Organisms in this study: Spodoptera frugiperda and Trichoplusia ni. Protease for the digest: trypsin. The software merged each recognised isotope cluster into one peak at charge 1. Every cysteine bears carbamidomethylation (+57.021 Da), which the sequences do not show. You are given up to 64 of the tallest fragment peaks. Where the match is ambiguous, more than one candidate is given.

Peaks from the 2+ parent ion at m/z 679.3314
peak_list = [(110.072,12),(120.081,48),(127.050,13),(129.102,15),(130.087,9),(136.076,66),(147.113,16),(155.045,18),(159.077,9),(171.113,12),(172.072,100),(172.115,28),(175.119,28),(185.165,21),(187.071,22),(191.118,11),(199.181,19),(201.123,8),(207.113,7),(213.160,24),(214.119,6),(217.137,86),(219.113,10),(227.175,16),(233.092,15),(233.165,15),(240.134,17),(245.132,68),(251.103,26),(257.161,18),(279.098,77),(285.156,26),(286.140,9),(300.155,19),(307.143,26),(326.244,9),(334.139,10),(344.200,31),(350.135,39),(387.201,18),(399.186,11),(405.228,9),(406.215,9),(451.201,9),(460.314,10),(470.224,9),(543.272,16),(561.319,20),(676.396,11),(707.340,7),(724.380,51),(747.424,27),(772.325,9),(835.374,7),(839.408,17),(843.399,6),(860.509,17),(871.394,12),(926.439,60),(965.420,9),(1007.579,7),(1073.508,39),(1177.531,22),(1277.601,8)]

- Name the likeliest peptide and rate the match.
    GNLFSDYGVMVR [secure]

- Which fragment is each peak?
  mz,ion
175.119,y1+ +R
405.228,y3+ +MV
561.319,y5+ +GV
724.380,y6+ +Y
839.408,y7+ +D
926.439,y8+ +S
1073.508,y9+ +F
172.072,b2+ +GN
285.156,b3+ +L
155.045,b2-NH3+
257.161,a3+
350.135,internal FSD
451.201,internal YGVM
120.081,F immonium
136.076,Y immonium

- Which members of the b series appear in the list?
  b2 and b3.

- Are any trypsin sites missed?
  The peptide contains none.

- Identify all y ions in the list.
  y1, y3, y5, y6, y7, y8 and y9.

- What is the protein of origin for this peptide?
  DNA-directed RNA polymerase subunit beta (LOC118270423, A0A9R0DVK6, Spodoptera frugiperda), residues 199 to 210.